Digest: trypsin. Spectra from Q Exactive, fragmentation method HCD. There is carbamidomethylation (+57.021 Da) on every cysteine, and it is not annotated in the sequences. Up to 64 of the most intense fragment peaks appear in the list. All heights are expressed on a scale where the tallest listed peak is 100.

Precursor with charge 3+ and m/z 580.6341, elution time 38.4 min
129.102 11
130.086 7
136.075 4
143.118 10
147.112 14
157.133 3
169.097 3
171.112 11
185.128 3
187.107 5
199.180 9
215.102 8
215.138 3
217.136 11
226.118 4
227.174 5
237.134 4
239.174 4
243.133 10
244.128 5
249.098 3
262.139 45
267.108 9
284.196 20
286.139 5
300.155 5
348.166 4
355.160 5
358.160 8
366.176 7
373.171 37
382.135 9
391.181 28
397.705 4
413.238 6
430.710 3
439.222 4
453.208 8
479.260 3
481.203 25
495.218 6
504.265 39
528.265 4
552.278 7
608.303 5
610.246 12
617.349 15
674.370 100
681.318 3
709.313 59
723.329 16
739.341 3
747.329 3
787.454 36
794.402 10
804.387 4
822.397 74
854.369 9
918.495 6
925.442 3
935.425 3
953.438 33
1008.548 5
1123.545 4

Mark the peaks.
y1-H2O at 129.102 | y1-NH3 at 130.086 | internal IG-CO at 143.118 | y1 at 147.112 | internal IG at 171.112 | a2 at 187.107 | internal LI-CO at 199.180 | b2 at 215.102 | internal EL-CO at 215.138 | internal LI at 227.174 | internal HV at 237.134 | internal EL at 243.133 | y2-H2O at 244.128 | internal EH-H2O at 249.098 | y2 at 262.139 | internal EH at 267.108 | internal IGL at 284.196 | internal EHV-H2O at 348.166 | b6(2+) at 355.160 | internal IED at 358.160 | internal EHV at 366.176 | y3-H2O at 373.171 | internal DEH at 382.135 | y3 at 391.181 | internal GLIE at 413.238 | a4 at 453.208 | internal HVEL at 479.260 | b4 at 481.203 | internal EHVE at 495.218 | y4 at 504.265 | y5 at 617.349 | y6 at 674.370 | a6 at 681.318 | b6 at 709.313 | y7 at 787.454 | a7 at 794.402 | b7-H2O at 804.387 | b7 at 822.397 | y8 at 918.495 | a8 at 925.442 | b8-H2O at 935.425 | b8 at 953.438 | b10 at 1123.545

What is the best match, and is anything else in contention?
VDEHVELMIGLIEDK
Confidence in the match: firm
Could also be: none close

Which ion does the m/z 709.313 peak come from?
The ion at m/z 709.313 is b6, corresponding to the first 6 residues (VDEHVE), charge 1+.

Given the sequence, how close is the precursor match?
m/z (calc) = 580.6343; error = -0.4 ppm.